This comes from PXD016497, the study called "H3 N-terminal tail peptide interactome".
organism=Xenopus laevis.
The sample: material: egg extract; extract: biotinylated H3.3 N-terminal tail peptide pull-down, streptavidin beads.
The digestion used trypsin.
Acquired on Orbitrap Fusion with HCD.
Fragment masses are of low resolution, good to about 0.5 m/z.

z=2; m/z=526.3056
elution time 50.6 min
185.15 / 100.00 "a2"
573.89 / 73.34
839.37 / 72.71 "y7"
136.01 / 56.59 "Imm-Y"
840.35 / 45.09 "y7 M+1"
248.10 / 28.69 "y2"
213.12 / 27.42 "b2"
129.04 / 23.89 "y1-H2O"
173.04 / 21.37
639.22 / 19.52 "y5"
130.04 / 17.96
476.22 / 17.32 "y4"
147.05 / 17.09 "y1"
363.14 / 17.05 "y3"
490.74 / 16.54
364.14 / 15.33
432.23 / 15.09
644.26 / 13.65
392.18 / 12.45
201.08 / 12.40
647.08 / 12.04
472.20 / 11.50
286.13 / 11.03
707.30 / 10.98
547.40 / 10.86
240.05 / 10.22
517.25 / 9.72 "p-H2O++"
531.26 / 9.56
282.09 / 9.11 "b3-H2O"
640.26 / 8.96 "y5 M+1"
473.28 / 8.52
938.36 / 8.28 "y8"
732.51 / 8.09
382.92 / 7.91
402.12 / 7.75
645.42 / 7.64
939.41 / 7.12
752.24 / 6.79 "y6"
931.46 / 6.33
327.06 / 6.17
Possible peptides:
1. LVSLYLDTK 0.99
Formula: C49H82N10O15
Calculated mass: 1050.5961 Da
Matched intensity: 58%
Cleavages seen: 8 of 8
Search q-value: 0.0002
Source protein: PCI domain-containing protein (XELAEV_18046070mg, A0A974BSZ1)
Protein positions: 133-141
Taxon: Xenopus laevis
Stretches of unproven order: none